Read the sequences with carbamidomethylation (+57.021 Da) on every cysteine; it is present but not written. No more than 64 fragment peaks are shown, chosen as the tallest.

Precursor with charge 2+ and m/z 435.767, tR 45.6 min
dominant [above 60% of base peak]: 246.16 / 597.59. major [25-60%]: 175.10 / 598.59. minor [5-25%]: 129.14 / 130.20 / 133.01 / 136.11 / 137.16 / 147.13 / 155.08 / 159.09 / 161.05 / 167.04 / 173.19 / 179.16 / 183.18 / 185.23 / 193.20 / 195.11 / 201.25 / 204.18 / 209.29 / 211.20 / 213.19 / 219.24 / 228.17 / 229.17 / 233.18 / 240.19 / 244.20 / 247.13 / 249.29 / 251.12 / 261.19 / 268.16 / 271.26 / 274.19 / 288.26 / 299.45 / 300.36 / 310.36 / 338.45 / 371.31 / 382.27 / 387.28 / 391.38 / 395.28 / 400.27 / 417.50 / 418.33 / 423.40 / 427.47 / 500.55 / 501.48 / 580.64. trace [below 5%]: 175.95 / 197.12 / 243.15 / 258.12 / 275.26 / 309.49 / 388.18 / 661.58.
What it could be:
* CLPLVLR - 95%
Modifications: only the fixed ones
Formula: C39H71N11O9S
Theoretical neutral mass: 869.5157 Da
Residues the ladder does not order: C1-L2
Assigned peaks:
y1 +R 175.10
y2 +L 288.26
y3 +V 387.28
y4 +L 500.55
y5 +P 597.59
y5++ 299.45
b2 +CL 274.19
b3 +P 371.31
y2-NH3 271.26
a1 133.01
a2 246.16
y3 M+1 388.18
y4 M+1 501.48
y5 M+1 598.59

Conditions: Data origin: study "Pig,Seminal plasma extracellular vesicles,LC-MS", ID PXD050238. The sample material stems from Sus scrofa domesticus. Sample conditions: strain: Yorkshire; material: seminal plasma extracellular vesicles; extract: ultracentrifugation-isolated vesicles, urea lysis, FASP trypsin digest. The enzyme used for digestion was trypsin. The mass spectrometer used was Orbitrap Fusion, with HCD as the fragmentation method. Low-resolution MS/MS; allow 0.5 m/z on fragment masses.